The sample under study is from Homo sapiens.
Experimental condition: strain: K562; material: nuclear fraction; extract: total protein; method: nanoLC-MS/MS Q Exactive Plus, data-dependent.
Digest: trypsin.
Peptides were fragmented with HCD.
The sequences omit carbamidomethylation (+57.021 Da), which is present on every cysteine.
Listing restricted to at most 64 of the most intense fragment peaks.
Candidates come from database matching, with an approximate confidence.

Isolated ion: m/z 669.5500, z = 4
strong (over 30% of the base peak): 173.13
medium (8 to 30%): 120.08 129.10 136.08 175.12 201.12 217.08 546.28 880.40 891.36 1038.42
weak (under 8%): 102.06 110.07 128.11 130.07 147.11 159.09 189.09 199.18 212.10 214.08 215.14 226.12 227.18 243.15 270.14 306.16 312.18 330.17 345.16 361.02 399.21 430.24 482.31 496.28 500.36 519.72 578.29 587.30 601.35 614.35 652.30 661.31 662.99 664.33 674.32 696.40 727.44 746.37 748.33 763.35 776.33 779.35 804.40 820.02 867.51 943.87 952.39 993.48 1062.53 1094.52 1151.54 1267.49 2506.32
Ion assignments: 102.06 [immonium E]; 110.07 [immonium H]; 120.08 [immonium F]; 136.08 [immonium Y]; 173.13 [a2]; 175.12 [y1]; 189.09 [int(SE-CO)]; 201.12 [b2]; 217.08 [int(SE)]; 243.15 [int(NK)]; 270.14 [b3-H2O]; 312.18 [y2]; 330.17 [int(LSE)]; 399.21 [y3]; 519.72 [y8²⁺]; 546.28 [y4]; 661.31 [y5]; 776.33 [y6]; 891.36 [y7]; 943.87 [y15-NH3²⁺]; 952.39 [y15²⁺]; 1038.42 [y8]; 1267.49 [y10]
Rank 1: SLSEINKPN(deam)FYNNDFDDDFSHR
Confidence: doubtful
Other candidates: SLSEINKPNFYN(deam)NDFDDDFSHR [doubtful]; SLSEINKPNFYNNDFDDDFSHR with an M+1 precursor [doubtful]
Organism: Homo sapiens | Observed mass: 2674.171 Da